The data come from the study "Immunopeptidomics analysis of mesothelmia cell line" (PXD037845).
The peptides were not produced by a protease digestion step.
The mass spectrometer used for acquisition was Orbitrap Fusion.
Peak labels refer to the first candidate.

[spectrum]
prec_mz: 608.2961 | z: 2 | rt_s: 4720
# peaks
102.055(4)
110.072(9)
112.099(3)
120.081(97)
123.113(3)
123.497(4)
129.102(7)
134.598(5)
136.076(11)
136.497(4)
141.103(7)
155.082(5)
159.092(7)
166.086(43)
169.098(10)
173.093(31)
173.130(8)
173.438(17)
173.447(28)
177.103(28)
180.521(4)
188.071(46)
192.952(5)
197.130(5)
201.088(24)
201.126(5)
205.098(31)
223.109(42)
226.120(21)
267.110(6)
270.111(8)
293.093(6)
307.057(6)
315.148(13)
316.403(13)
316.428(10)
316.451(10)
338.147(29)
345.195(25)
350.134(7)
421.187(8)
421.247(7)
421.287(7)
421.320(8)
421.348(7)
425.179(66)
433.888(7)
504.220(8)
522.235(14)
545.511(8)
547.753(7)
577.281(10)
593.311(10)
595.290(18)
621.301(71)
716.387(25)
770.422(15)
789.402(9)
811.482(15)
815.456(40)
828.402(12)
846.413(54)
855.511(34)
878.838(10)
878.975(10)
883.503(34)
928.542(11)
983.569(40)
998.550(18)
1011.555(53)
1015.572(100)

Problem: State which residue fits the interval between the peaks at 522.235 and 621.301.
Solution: The peaks are 99.066 apart, matching valine (V) with residue mass 99.068.

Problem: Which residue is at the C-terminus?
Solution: F, phenylalanine.

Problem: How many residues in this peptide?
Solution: 12 residues in total.

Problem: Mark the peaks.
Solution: y1 +F (166.086), y2 +G (223.109), y6 (595.290), b2 +AE (201.088), b3 +H (338.147), b4 +S (425.179), b5 +P (522.235), b6 +V (621.301), b9 +PAG (846.413), y2-H2O (205.098), b5-H2O (504.220), b9-H2O (828.402), a2 (173.093), a6 (593.311), internal-PAG (226.120), imm E (102.055), imm H (110.072), imm F (120.081)

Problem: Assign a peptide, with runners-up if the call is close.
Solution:
1. AEHSPVPAGFGF	0.99

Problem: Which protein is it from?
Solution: BRCA1-associated protein (BRAP, Q7Z569), residues 13 to 24.

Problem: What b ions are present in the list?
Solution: b2, b3, b4, b5, b6 and b9.